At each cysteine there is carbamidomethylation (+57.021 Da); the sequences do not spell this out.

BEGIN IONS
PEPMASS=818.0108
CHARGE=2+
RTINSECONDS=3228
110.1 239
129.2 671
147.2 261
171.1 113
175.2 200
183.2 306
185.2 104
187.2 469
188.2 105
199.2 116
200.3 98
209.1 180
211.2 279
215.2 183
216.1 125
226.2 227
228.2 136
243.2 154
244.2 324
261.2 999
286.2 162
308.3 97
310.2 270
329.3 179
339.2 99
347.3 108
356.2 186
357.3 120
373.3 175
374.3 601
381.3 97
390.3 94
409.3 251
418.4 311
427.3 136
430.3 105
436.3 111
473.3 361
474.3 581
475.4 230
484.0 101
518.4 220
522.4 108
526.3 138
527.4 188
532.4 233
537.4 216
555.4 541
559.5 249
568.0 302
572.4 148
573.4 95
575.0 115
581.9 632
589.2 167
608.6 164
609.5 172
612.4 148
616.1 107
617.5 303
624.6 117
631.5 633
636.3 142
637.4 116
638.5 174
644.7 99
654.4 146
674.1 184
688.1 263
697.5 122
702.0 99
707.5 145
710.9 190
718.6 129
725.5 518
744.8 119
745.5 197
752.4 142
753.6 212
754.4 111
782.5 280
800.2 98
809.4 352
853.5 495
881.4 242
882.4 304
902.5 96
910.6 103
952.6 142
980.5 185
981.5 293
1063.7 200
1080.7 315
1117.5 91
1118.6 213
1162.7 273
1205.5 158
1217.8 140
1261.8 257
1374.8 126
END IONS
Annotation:
m/z 110.1: immonium H
m/z 129.2: y1-H2O
m/z 147.2: y1
m/z 183.2: b2-NH3
m/z 243.2: y2-H2O
m/z 261.2: y2
m/z 329.3: b3-H2O
m/z 347.3: b3
m/z 356.2: y3-H2O
m/z 374.3: y3
m/z 390.3: a4
m/z 418.4: b4
m/z 473.3: y4
m/z 527.4: a5
m/z 555.4: b5
m/z 572.4: y5
m/z 581.9: b11 2+
m/z 609.5: y11 2+
m/z 612.4: b6
m/z 631.5: b12 2+
m/z 697.5: a7
m/z 707.5: b7-H2O
m/z 718.6: y13 2+
m/z 725.5: b7
m/z 782.5: y7
m/z 809.4: p-H2O 2+
m/z 853.5: b8
m/z 910.6: y8
m/z 1063.7: b10
m/z 1080.7: y10
m/z 1162.7: b11
m/z 1217.8: y11
m/z 1261.8: b12
Proposed peptides:
  KAFAHGLKPIVVINK (99%)
Modifications: none
Theoretical neutral mass: 1634.0032 Da
Error: +2.4 ppm
Intensity explained: 46%
Neutral mass: 1634.007 Da

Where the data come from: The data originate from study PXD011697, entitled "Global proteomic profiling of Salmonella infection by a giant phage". Organism(s): Salmonella phage SPN3US. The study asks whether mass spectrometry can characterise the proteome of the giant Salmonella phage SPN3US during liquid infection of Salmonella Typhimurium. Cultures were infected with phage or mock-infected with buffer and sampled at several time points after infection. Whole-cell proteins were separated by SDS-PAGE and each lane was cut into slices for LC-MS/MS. Cells pelleted, boiled in SDS buffer, separated on 12% SDS-PAGE, each lane cut into six slices, reduced (TCEP), alkylated (iodoacetamide), trypsin digested in gel; HPLC-ESI-MS/MS on Orbitrap Fusion Lumos. Digestion: trypsin. The peptides were measured on Orbitrap Fusion Lumos. Low-resolution MS/MS; allow 0.5 m/z on fragment masses.